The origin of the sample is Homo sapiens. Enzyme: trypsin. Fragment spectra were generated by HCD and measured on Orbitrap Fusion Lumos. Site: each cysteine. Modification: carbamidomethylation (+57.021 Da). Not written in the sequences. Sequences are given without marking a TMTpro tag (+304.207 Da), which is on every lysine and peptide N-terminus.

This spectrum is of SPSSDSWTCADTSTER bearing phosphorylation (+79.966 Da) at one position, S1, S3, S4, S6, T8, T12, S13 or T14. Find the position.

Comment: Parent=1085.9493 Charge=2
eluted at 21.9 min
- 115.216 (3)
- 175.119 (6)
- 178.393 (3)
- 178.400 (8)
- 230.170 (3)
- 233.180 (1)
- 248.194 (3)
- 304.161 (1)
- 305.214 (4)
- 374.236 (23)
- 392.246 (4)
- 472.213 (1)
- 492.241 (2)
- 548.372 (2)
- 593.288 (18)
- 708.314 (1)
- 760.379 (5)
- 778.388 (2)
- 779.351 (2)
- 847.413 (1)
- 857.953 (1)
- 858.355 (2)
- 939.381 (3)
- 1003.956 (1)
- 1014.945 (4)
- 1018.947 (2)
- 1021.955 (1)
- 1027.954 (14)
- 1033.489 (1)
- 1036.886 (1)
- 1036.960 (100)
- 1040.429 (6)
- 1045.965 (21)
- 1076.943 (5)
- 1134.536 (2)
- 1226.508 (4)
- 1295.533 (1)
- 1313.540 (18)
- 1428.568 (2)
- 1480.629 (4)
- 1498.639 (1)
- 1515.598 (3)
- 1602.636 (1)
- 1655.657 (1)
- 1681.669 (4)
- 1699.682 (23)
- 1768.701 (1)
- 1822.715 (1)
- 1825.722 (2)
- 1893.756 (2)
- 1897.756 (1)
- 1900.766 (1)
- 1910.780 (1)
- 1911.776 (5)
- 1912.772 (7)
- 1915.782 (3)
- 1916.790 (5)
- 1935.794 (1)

ion(s): b1 at 472.213, y14 at 1602.636 and y15 at 1699.682 | fits: S1 | does not fit: S3. The assignment to S1 agrees with y13 at 1515.598, y14 at 1602.636 and y15 at 1699.682, while the assignment to S4 does not. S1 fits y11 at 1313.540, y13 at 1515.598 and y15 at 1699.682; the alternative, S6, fails to. The site of modification is S1; the peptide is S(ph)PSSDSWTCADTSTER.

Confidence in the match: 99%
Matched peaks: {"1036.960": "precursor-98(2+)", "1699.682": "y15", "1313.540": "y11", "593.288": "y5", "1040.429": "y9", "175.119": "y1", "760.379": "b5-98", "1076.943": "precursor-18(2+)", "1480.629": "b11-98", "1226.508": "y10", "1681.669": "y15-18", "305.214": "whole tag", "1515.598": "y13", "939.381": "y8", "779.351": "y7", "1428.568": "y12", "492.241": "y4", "858.355": "b5", "1134.536": "b8-98", "304.161": "y2", "1602.636": "y14", "708.314": "y6", "1295.533": "y11-18", "472.213": "b1", "1033.489": "b7-98", "847.413": "b6-98"}